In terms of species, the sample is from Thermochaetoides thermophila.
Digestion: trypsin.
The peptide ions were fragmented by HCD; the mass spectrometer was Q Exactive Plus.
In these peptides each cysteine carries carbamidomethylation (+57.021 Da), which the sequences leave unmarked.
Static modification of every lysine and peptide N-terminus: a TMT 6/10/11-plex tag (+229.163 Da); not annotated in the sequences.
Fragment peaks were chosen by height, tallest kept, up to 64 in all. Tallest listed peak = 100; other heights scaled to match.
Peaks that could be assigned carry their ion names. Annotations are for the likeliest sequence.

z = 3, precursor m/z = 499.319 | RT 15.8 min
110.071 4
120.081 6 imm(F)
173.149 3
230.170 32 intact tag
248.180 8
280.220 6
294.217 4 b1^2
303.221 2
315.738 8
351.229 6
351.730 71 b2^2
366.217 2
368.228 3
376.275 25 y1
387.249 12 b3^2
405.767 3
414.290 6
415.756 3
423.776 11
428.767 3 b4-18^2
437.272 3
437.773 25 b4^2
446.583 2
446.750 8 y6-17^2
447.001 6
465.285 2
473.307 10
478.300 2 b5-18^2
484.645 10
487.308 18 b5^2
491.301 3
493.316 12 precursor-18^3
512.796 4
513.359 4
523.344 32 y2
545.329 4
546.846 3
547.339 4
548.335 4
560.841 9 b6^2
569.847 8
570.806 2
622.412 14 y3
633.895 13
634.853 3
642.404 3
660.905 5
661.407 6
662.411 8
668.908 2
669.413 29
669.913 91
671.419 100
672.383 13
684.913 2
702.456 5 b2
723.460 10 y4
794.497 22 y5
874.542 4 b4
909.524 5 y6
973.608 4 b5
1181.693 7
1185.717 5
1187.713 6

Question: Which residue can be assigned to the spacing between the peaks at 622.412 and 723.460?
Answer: The gap is 101.048, which matches threonine (T), residue mass 101.048.

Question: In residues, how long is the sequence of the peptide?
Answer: 7 residues in total.

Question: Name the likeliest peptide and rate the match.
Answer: KDATVFK (near certain, 99%)

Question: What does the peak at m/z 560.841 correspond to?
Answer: It is b6^2 at m/z 560.841: the first 6 residues (KDATVF), charge 2+.

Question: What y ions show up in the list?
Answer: y1, y2, y3, y4, y5 and y6.

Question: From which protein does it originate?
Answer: Actin cytoskeleton-regulatory complex protein PAN1 (CTHT_0023240, G0S4R3, Chaetomium thermophilum), residues 577 to 583.

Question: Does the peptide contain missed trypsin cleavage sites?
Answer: No cut occurred after K1, so the count is 1.